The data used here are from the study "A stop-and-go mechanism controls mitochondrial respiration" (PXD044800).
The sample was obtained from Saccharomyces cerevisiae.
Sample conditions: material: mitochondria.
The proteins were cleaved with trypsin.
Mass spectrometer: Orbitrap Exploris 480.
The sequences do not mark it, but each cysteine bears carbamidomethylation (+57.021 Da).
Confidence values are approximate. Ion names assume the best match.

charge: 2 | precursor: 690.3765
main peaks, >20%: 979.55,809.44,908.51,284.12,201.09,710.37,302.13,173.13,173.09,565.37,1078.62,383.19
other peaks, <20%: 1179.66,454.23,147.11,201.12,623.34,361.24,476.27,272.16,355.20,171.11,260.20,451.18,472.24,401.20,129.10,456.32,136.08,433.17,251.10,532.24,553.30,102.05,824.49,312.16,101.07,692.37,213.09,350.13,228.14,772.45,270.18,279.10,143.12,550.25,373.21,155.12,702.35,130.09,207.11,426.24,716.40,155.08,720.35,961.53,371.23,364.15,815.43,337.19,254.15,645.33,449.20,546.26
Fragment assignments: 102.05 E immonium, 129.10 y1-H2O, 130.09 y1-NH3, 143.12 int. VA-CO, 147.11 y1, 171.11 int. VA, 173.09 a2, 173.13 int. TV-CO, 201.09 b2, 201.12 int. TV, 254.15 int. TVA-H2O, 260.20 y2, 270.18 int. VAV, 272.16 int. TVA, 284.12 b3-H2O, 302.13 b3, 350.13 int. SFD, 361.24 y3, 364.15 int. FDT, 371.23 int. TVAV, 373.21 a4, 383.19 b4-H2O, 401.20 b4, 449.20 int. VSFD, 451.18 int. SFDT, 454.23 b5-H2O, 472.24 b5, 476.27 y4, 553.30 b6-H2O, 623.34 y5, 692.37 y6-H2O, 710.37 y6, 809.44 y7, 908.51 y8, 979.55 y9, 1078.62 y10, 1179.66 y11
Candidate peptides:
1. AETVAVVSFDTIK: 99%
PTMs: none | Formula: C62H102N14O21 | Theoretical neutral mass: 1378.7344 Da | Precursor mass error: +2.9 ppm | Explained intensity: 82% | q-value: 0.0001 | Protein: D-lactate dehydrogenase [cytochrome] 1, mitochondrial (DLD1, P32891) | Position in protein: 330-342 | Species: Saccharomyces cerevisiae | Precursor neutral mass: 1378.738 Da | Residues the ladder does not order: A1-E2